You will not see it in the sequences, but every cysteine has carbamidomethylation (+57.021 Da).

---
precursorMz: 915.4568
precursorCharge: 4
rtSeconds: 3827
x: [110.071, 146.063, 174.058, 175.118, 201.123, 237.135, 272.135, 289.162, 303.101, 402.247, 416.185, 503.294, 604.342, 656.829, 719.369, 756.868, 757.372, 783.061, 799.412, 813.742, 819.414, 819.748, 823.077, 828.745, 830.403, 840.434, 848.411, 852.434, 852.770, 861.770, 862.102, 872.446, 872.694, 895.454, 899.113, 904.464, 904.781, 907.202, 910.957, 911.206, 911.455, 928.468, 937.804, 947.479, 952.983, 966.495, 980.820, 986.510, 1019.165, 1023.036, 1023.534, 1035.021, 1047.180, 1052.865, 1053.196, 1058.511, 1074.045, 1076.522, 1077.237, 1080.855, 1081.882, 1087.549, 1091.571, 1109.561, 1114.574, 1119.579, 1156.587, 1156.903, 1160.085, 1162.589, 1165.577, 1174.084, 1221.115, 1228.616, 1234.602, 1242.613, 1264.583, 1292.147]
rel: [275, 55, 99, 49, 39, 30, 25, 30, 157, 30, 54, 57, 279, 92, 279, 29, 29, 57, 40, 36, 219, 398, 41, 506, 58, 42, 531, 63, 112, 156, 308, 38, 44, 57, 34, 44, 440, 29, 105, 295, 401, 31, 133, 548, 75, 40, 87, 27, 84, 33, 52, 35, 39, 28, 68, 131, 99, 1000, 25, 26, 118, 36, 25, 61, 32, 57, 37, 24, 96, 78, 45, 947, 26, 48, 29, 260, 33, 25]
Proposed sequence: [Acetyl]-MELSAEYLREKLQRDLEAEHVEVEDTTLNR 99%
Modifications: acetylation on the N-terminus
Monoisotopic mass: 3657.7945 Da
Precursor mass error: +1.0 ppm
Share of listed intensity explained: 82%
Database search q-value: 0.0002
Taxon: Homo sapiens
Precursor neutral mass: 3657.798 Da
Order taken from the database: A5-E10, K11-D15, L16-E17
Peak labels:
  175.118 y1
  289.162 y2
  402.247 y3
  503.294 y4
  604.342 y5
  719.369 y6
  848.411 y7
  947.479 y8
  1076.522 y9
  656.829 y11(2+)
  756.868 y13(2+)
  1052.865 y26(3+)
  1081.882 y27(3+)
  1119.579 y28(3+)
  1162.589 y29(3+)
  174.058 b1
  303.101 b2
  416.185 b3
  1264.583 b10
  952.983 b15(2+)
  1074.045 b17(2+)
  1109.561 b18(2+)
  1174.084 b19(2+)
  783.061 b19(3+)
  1242.613 b20(2+)
  828.745 b20(3+)
  1292.147 b21(2+)
  861.770 b21(3+)
  904.781 b22(3+)
  937.804 b23(3+)
  980.820 b24(3+)
  1019.165 b25(3+)
  272.135 y2-NH3
  830.403 y7-H2O
  1058.511 y9-H2O
  1165.577 b19-NH3(2+)
  146.063 a1
  910.957 prec-H2O(4+)
  911.206 prec-NH3(4+)
  201.123 internal LS
  237.135 internal HV
  110.071 imm H
  757.372 y13(2+) 13C
  862.102 b21(3+) 13C
  911.455 prec-NH3(4+) 13C
  1053.196 y26(3+) 13C

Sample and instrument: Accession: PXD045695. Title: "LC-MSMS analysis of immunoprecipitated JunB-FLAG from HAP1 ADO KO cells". Taxon: Homo sapiens. Recorded for this sample: strain: HAP1; material: cells; genotype: ADO knockout, transfected with JUNB-FLAG plasmid; health: chronic myelogenous leukemia derived cell line; treatment: non-targeting control siRNA; dose: 25 nM siRNA; medium: IMDM; extract: JUNB-FLAG immunoprecipitation (Flag-Trap), Arg-C digest. Spectra from Orbitrap Eclipse, fragmentation method HCD.